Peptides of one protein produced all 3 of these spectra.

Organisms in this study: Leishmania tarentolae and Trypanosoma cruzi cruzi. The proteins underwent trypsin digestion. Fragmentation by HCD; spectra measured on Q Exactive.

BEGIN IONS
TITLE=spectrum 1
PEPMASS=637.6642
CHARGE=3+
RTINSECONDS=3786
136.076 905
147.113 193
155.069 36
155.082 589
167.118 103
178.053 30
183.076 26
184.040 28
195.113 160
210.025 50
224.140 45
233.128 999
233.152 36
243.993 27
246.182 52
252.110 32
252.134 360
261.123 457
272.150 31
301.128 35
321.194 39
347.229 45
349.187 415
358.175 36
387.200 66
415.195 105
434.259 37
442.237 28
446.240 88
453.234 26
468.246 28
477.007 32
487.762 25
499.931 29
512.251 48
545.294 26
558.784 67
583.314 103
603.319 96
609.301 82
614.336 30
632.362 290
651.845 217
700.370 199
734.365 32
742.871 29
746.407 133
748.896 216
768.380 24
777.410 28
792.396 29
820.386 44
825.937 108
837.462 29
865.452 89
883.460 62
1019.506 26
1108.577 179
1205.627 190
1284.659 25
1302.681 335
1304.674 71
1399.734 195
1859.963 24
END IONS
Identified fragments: Y immonium = 136.076 | y1 = 147.113 | int(PG) = 155.082 | int(PP-CO) = 167.118 | int(PP) = 195.113 | a2 = 233.128 | y2 = 246.182 | int(HN) = 252.110 | int(PPG) = 252.134 | b2 = 261.123 | y3 = 347.229 | int(PPGP) = 349.187 | b3 = 358.175 | a4 = 387.200 | b4 = 415.195 | y4 = 434.259 | y8++ = 442.237 | int(PPGPP) = 446.240 | b5 = 512.251 | y18+++ = 583.314 | y12++ = 603.319 | b6 = 609.301 | y6 = 632.362 | y13++ = 651.845 | y14++ = 700.370 | y7 = 746.407 | y15++ = 748.896 | y16++ = 777.410 | y17++ = 825.937 | y8-H2O = 865.452 | y8 = 883.460 | y11 = 1108.577 | y12 = 1205.627 | y13-H2O = 1284.659 | y13 = 1302.681 | y14 = 1399.734
Assignment: YPPGPPPPPGAHNPTSTVK, 99%

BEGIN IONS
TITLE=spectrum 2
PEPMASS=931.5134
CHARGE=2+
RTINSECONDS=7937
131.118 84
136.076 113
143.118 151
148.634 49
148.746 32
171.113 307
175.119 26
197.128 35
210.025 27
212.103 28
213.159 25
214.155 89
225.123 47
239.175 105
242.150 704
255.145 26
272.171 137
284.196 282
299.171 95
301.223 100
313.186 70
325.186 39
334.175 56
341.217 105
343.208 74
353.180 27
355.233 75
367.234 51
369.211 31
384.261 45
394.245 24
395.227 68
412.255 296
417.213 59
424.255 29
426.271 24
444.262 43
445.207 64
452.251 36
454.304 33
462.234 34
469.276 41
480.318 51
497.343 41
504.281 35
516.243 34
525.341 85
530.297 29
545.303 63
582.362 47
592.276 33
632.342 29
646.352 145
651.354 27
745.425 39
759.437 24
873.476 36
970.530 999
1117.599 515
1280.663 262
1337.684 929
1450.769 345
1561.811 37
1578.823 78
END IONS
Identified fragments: Y immonium = 136.076 | a2 = 143.118 | b2 = 171.113 | y1 = 175.119 | int(PN) = 212.103 | int(VI) = 213.159 | int(IQ-CO) = 214.155 | int(IQ) = 242.150 | y2-NH3 = 255.145 | y2 = 272.171 | b3 = 284.196 | int(QLG) = 299.171 | int(PNI) = 325.186 | int(LGY) = 334.175 | int(VIQ) = 341.217 | y3 = 343.208 | int(IQL) = 355.233 | a4 = 384.261 | b4-H2O = 394.245 | b4-NH3 = 395.227 | b4 = 412.255 | int(VIQL) = 454.304 | int(QLGY) = 462.234 | a5 = 497.343 | b5 = 525.341 | y5 = 545.303 | b6 = 582.362 | y6 = 646.352 | b7 = 745.425 | y7 = 759.437 | y8 = 873.476 | y9 = 970.530 | y10 = 1117.599 | y11 = 1280.663 | y12 = 1337.684 | y13 = 1450.769 | y14-NH3 = 1561.811 | y14 = 1578.823
Assignment: AVIQLGYFPNITTTAPR, 99%

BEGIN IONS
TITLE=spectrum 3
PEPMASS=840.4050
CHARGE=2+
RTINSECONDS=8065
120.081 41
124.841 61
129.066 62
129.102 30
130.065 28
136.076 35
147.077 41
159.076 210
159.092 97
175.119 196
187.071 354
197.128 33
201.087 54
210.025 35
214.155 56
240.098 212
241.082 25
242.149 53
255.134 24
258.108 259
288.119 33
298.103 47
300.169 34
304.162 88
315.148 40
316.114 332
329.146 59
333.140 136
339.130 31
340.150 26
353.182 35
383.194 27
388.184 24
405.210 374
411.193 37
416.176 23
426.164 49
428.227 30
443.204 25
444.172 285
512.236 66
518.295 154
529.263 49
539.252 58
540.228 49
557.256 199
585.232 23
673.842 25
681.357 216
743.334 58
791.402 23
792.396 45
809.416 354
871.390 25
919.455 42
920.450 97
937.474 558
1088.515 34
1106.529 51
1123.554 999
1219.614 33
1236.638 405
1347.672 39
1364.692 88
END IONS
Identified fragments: Y immonium = 136.076 | a2 = 159.076 | W immonium = 159.092 | y1 = 175.119 | b2 = 187.071 | int(AE) = 201.087 | int(QL-CO) = 214.155 | int(EQ-H2O) = 240.098 | int(QL) = 242.149 | int(EQ) = 258.108 | a3 = 288.119 | b3-H2O = 298.103 | int(LW) = 300.169 | y2 = 304.162 | int(WQ) = 315.148 | b3 = 316.114 | int(AEQ) = 329.146 | y3-NH3 = 388.184 | y3 = 405.210 | a4 = 416.176 | b4-H2O = 426.164 | int(QLW) = 428.227 | int(WQQ) = 443.204 | b4 = 444.172 | y4 = 518.295 | a5 = 529.263 | b5-H2O = 539.252 | b5-NH3 = 540.228 | b5 = 557.256 | y10-H2O++ = 673.842 | y5 = 681.357 | b6 = 743.334 | y6-H2O = 791.402 | y6-NH3 = 792.396 | y6 = 809.416 | b7 = 871.390 | y7-H2O = 919.455 | y7-NH3 = 920.450 | y7 = 937.474 | y8-NH3 = 1106.529 | y8 = 1123.554 | y9-NH3 = 1219.614 | y9 = 1236.638 | y10-NH3 = 1347.672 | y10 = 1364.692
Assignment: DAEQLWQQYITER, 99%

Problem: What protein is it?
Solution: Large ribosomal subunit protein uL29m (LtaPh_0402500, A0A640K7U3, Leishmania tarentolae).

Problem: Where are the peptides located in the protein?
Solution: YPPGPPPPPGAHNPTSTVK (124-142), DAEQLWQQYITER (187-199), AVIQLGYFPNITTTAPR (294-310).

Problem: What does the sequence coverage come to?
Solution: They account for 49 of the protein's 480 residues (10%).